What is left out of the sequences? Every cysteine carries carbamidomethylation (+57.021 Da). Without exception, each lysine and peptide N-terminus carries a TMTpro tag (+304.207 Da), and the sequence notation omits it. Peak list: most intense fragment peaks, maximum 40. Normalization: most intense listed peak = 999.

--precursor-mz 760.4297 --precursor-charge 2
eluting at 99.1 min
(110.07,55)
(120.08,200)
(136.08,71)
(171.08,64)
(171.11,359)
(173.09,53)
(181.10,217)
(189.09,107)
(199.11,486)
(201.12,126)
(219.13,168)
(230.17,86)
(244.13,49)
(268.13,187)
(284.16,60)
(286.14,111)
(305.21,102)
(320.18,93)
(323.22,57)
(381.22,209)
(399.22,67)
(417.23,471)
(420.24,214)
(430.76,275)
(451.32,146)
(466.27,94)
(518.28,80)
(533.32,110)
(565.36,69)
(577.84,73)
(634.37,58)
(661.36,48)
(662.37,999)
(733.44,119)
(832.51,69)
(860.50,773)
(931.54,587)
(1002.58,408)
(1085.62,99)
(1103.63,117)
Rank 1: DLEVVAATPTSL 0.99
Calculated monoisotopic mass: 1518.8466 Da | Precursor error: -1.1 ppm | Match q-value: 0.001 | Protein match: Fibronectin (FN1, P02751) | Residues: 1544-1555 | Precursor neutral mass: 1518.845 Da
Interpreted peaks: 171.08 [int. TS-H2O]; 171.11 [int. VA]; 173.09 [int. AT]; 181.10 [int. TP-H2O]; 189.09 [int. TS]; 199.11 [int. TP]; 201.12 [y2-H2O]; 219.13 [y2]; 244.13 [int. AAT]; 268.13 [int. PTS-H2O]; 286.14 [int. PTS]; 305.21 [cleaved tag]; 320.18 [y3]; 399.22 [y4-H2O]; 417.23 [y4]; 420.24 [b1]; 518.28 [y5]; 533.32 [b2]; 634.37 [a3]; 662.37 [b3]; 832.51 [a5]; 860.50 [b5]; 931.54 [b6]; 1002.58 [b7]; 1085.62 [b8-H2O]; 1103.63 [b8]

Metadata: Origin (species): Homo sapiens. Proteolysis: trypsin. Acquisition details: instrument Orbitrap Exploris 480, fragmentation HCD.